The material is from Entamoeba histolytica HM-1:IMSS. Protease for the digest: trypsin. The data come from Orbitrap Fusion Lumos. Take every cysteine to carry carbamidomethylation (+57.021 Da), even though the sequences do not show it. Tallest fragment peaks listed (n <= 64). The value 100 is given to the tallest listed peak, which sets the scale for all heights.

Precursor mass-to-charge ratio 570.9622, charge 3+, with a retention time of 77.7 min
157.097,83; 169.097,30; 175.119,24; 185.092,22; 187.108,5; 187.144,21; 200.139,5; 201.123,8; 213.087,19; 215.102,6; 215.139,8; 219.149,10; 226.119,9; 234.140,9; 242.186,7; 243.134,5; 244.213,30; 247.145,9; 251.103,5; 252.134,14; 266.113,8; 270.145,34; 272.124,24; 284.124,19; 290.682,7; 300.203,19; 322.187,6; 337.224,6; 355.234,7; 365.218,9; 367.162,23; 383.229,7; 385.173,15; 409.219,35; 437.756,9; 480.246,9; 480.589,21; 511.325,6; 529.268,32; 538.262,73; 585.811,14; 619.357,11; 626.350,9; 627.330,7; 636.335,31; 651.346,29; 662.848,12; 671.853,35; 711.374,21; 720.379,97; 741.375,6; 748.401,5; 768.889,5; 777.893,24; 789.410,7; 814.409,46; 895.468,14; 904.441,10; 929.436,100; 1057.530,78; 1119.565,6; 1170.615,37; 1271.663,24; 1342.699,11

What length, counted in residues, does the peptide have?
It contains 15 residues.

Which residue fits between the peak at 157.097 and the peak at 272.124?
A gap of 115.027 fits aspartate (D), residue mass 115.027.

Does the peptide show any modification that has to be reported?
Modifications to report: none.

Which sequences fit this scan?
GVDPATLKDYIESFR
Assignment confidence: almost certain
Not ruled out: n/a

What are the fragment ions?
157.10 b2 | 169.10 internal PA | 175.12 y1 | 185.09 internal DP-CO | 187.11 internal VD-CO | 187.14 internal TL-CO | 213.09 internal DP | 215.10 internal VD | 215.14 internal TL | 242.19 internal LK | 243.13 internal IE | 252.13 internal PAT-H2O | 270.15 internal PAT | 272.12 b3 | 284.12 internal DPA | 322.19 y2 | 383.23 internal PATL | 385.17 internal DPAT | 409.22 y3 | 480.59 y12 3+ | 511.33 internal PATLK | 529.27 y8 2+ | 538.26 y4 | 585.81 y9 2+ | 626.35 internal PATLKD | 627.33 y10-H2O 2+ | 636.34 y10 2+ | 651.35 y5 | 662.85 y11-H2O 2+ | 671.85 y11 2+ | 711.37 y12-H2O 2+ | 720.38 y12 2+ | 768.89 b14 2+ | 777.89 y13 2+ | 814.41 y6 | 929.44 y7 | 1057.53 y8 | 1170.62 y9 | 1271.66 y10 | 1342.70 y11